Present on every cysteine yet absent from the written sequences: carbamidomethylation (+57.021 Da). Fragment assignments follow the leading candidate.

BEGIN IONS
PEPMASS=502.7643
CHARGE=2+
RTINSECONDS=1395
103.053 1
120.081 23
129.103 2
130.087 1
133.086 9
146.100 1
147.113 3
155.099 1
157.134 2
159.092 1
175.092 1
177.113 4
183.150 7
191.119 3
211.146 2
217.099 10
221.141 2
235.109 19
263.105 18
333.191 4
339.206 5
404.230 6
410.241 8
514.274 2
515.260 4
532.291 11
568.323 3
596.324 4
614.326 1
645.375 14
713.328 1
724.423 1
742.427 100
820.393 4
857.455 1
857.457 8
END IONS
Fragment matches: 147.113 [y1], 333.191 [y2], 404.230 [y3], 532.291 [y4], 645.375 [y5], 742.427 [y6], 857.455 [y7], 263.105 [b2], 129.103 [y1-18], 130.087 [y1-17], 515.260 [y4-17], 235.109 [a2], 183.150 [internal-PL-28], 211.146 [internal-PL], 339.206 [internal-PLQ], 410.241 [internal-PLQA], 596.324 [internal-PLQAW], 120.081 [imm F], 159.092 [imm W]
Rank 1: FDPLQAWK
Confidence in the match: confident, 99%
Chemical formula: C49H69N11O12
Calculated monoisotopic mass: 1003.5127 Da
Explained intensity: 81%
Backbone bonds with an ion: 7 of 7

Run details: Organism of origin: Bacillus thuringiensis. Digestion protease: trypsin. Source instrument: TripleTOF 6600.